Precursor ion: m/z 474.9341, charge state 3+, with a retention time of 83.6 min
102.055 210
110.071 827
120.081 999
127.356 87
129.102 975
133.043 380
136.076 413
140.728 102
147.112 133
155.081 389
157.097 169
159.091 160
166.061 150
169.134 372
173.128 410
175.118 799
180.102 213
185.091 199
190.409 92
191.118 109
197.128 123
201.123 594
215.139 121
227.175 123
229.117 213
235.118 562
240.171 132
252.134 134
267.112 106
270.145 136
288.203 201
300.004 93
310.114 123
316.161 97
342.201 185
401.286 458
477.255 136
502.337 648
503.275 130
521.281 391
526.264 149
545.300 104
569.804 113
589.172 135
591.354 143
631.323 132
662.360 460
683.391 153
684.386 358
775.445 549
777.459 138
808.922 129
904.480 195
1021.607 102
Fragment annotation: imm. E 102.055, imm. H 110.071, imm. C(cam) 133.043, y1 175.118, y2 288.203, b5-NH3++ 316.161, y3 401.286, y4 502.337, y8++ 521.281, y9++ 569.804, b5-NH3 631.323, y5 662.360, y6 775.445, y7 904.480
Leading candidate: [Carbamyl]-KLPHELC[Carbamidomethyl]TLIR (prob. 99%)
Calculated mass: 1421.7813 Da | Intensity explained: 37% | Cleavages seen: 9 of 10 | Source protein: Mitochondrial-processing peptidase subunit alpha (PMPCA, Q10713) | Position in protein: 460-470 | Order taken from the database: K1-L2

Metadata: The sample was obtained from Homo sapiens. Conditions of this sample: material: cultured cells; fraction: HILIC fraction 9. The peptides result from digestion with trypsin. Precursor fragmentation: HCD.